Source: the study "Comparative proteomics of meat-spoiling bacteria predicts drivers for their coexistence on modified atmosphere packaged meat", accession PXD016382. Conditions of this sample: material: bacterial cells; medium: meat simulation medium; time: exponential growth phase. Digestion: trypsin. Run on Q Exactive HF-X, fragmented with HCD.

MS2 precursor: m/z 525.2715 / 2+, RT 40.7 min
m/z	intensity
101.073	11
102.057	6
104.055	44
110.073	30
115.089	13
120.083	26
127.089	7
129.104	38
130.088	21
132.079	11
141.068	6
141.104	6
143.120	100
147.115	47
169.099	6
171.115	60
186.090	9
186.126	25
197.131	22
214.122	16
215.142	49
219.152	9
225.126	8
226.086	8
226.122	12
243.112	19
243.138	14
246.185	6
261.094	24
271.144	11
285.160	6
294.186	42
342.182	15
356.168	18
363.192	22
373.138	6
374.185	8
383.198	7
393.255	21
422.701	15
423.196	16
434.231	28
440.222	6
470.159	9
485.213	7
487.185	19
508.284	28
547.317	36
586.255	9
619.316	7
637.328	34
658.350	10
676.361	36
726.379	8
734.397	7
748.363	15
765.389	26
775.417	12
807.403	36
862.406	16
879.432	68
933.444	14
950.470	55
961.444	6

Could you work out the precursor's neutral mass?
It comes to 1048.528 Da, via (m/z − 1.00728) × 2.

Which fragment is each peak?
147.12 [y1+], 294.19 [y2+], 393.26 [y3+], 508.28 [y4+], 637.33 [y5+], 765.39 [y6+], 383.20 [y6++], 879.43 [y7+], 440.22 [y7++], 950.47 [y8+], 171.12 [b2+], 285.16 [b3+], 129.10 [y1-H2O+], 130.09 [y1-NH3+], 619.32 [y5-H2O+], 748.36 [y6-NH3+], 862.41 [y7-NH3+], 933.44 [y8-NH3+], 143.12 [a2+], 186.09 [AN internal], 243.11 [NQ internal], 373.14 [QED internal], 487.19 [NQED internal], 101.07 [imm(Q)], 102.06 [imm(E)], 120.08 [imm(F)]

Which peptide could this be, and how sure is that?
VANQEDVFK
Estimated confidence: almost certain, 99%
Alternative assignments: none found

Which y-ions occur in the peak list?
y1, y2, y3, y4, y5, y6, y7 and y8.

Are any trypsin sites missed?
None.

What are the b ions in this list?
b2 and b3.

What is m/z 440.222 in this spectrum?
Peak at m/z 440.222, assigned y7++: the last 7 residues (NQEDVFK), charge 2+.